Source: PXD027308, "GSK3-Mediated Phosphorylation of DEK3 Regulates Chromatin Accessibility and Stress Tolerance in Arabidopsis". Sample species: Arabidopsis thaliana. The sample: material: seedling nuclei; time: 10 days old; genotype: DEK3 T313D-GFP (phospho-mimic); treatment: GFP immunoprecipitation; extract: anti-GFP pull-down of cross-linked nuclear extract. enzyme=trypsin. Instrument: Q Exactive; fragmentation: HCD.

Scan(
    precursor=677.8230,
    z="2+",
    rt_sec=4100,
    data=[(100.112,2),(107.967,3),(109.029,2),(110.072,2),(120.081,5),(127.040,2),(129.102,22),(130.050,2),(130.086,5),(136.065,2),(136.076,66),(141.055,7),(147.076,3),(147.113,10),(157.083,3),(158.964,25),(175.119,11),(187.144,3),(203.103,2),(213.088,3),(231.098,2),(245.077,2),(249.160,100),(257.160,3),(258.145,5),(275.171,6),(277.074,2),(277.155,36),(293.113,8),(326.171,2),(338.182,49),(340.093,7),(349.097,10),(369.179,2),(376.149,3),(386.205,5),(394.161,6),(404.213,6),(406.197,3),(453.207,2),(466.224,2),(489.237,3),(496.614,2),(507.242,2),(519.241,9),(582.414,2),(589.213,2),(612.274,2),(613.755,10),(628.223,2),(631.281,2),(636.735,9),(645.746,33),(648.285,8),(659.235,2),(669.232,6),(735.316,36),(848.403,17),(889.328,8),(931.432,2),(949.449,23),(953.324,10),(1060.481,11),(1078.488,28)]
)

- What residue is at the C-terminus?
  Residue: lysine (K).

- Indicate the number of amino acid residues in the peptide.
  11 residues long.

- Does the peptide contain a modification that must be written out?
  The answer is no.

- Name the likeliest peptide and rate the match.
  LYETLSEDEQK
Match confidence: secure

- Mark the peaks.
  {"y1-H2O": 129.10, "y1-NH3": 130.09, "imm Y": 136.08, "y1": 147.11, "int ET-CO": 203.10, "int ET-H2O": 213.09, "int ET": 231.10, "int ED": 245.08, "a2": 249.16, "y2-H2O": 257.16, "y2-NH3": 258.15, "y2": 275.17, "b2": 277.16, "int YE": 293.11, "int YET-H2O": 376.15, "y3-H2O": 386.21, "int YET": 394.16, "y3": 404.21, "b3": 406.20, "y8-H2O²⁺": 466.22, "b4-H2O": 489.24, "b4": 507.24, "y4": 519.24, "y10-H2O²⁺": 612.27, "y5": 648.29, "y6": 735.32, "y7": 848.40, "y8-H2O": 931.43, "y8": 949.45, "y9-H2O": 1060.48, "y9": 1078.49}

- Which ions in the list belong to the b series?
  b2, b3 and b4.

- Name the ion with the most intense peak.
  Peak at m/z 249.160, assigned a2: the first 2 residues (LY), charge 1+, minus CO.

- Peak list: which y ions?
  y1, y2, y3, y4, y5, y6, y7, y8 and y9.

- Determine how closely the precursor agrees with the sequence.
  Theoretical m/z = 677.8223, thus error = +1.1 ppm.